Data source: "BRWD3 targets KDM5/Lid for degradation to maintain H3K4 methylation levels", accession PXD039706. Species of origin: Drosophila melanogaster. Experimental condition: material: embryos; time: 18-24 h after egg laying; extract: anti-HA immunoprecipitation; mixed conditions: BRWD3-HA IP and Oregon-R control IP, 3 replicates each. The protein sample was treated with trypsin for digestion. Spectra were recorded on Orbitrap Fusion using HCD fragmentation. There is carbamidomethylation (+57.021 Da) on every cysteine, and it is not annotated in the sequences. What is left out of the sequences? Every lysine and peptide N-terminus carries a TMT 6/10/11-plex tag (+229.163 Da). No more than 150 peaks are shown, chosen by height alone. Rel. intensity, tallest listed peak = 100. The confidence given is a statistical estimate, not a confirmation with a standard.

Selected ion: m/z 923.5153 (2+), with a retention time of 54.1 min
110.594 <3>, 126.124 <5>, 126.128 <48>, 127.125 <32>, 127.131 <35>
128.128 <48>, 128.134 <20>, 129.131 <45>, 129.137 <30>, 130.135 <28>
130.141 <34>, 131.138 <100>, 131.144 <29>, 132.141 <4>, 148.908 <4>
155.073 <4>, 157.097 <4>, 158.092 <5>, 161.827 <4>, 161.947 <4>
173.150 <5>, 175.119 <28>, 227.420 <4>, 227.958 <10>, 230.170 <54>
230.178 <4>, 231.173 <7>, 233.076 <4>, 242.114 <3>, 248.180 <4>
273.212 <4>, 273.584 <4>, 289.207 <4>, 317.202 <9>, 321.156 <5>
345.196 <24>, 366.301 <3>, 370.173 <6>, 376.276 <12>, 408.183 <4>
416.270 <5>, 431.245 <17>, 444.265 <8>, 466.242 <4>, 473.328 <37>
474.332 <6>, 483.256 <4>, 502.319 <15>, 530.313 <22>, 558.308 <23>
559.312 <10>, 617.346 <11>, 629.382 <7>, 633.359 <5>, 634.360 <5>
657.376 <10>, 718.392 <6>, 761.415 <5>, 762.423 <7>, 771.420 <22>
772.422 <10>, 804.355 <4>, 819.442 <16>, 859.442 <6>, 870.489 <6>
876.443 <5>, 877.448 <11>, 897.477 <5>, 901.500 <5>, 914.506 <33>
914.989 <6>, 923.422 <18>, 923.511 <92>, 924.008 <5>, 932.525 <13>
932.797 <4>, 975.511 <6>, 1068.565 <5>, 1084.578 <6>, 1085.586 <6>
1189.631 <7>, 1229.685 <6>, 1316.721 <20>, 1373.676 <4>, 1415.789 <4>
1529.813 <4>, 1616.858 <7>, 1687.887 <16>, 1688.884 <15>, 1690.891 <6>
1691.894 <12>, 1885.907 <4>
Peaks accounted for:
reporter ion: 131.138
precursor++: 923.511
intact tag: 230.170
reporter ion: 128.128
reporter ion: 126.128
reporter ion: 129.131
reporter ion: 127.131
reporter ion: 130.141
y9: 914.506
reporter ion: 127.125
reporter ion: 129.137
reporter ion: 131.144
y1: 175.119
reporter ion: 130.135
b3: 530.313
reporter ion: 128.134
y13: 1316.721
b2: 431.245
b6: 819.442
a3: 502.319
b7: 932.525
b4: 617.346
b1: 317.202
intact tag isotope: 231.173
int(PSGQ): 370.173
b5: 718.392
y12: 1229.685
reporter ion: 126.124
y9-NH3: 897.477
y1-NH3: 158.092
precursor++ isotope: 924.008
int(PSGQL): 483.256
a1: 289.207
reporter ion isotope: 132.141
y14: 1415.789
int(PSG): 242.114
Best hit: SNVSTTLPSGQLSAVR (0.99)
Modifications: only the fixed ones | Molecular formula: C75[13C]4H137N22[15N]O27 | Explained intensity: 66% | Backbone bonds with an ion: 8 of 15 | From protein: Carmine, isoform A (cm, O76928) | Protein positions: 149-164 | Order taken from the database: P8-V15